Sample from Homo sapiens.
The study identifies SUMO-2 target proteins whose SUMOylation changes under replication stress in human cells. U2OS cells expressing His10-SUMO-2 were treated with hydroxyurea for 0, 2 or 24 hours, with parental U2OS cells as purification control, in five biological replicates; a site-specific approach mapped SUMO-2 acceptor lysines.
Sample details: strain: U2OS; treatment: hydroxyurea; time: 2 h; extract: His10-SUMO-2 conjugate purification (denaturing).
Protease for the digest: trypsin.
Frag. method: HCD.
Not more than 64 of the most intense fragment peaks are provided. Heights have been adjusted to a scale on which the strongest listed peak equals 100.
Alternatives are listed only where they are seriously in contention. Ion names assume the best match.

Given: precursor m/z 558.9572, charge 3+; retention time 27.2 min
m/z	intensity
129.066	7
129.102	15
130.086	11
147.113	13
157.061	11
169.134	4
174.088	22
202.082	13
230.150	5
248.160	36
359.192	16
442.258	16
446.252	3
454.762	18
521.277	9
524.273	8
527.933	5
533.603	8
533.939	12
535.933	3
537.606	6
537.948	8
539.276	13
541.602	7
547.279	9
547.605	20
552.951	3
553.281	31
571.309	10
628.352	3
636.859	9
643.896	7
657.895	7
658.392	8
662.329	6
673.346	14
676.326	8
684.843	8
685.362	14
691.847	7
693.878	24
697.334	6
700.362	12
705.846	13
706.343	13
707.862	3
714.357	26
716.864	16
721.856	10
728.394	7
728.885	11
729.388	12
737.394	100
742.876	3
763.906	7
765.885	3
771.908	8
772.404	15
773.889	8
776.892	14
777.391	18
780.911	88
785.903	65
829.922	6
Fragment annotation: y1-H2O at 129.102, y1-NH3 at 130.086, y1 at 147.113, a2 at 174.088, b2 at 202.082, y2-H2O at 230.150, y2 at 248.160, y3-H2O at 359.192, y7²⁺ at 442.258, precursor-H2O³⁺ at 552.951, precursor-NH3³⁺ at 553.281, y5 at 571.309, y10²⁺ at 636.859, y11-NH3²⁺ at 685.362, y11²⁺ at 693.878, b12-NH3²⁺ at 705.846, b12-NH3²⁺ iso1 at 706.343, b12²⁺ at 714.357, y12-H2O²⁺ at 728.394, y12-NH3²⁺ at 728.885, y12-NH3²⁺ iso1 at 729.388, y12²⁺ at 737.394, y13-H2O²⁺ at 771.908, y13-NH3²⁺ at 772.404, y13²⁺ at 780.911
Match: NSSNFIERRPPETK
Est. probability: 0.99
Precursor mass error: +0.7 ppm
Share of listed intensity explained: 58%
Backbone bonds with an ion: 8 of 13
Neutral mass: 1673.850 Da
Order not shown by the fragments: F5-E7, P10-E12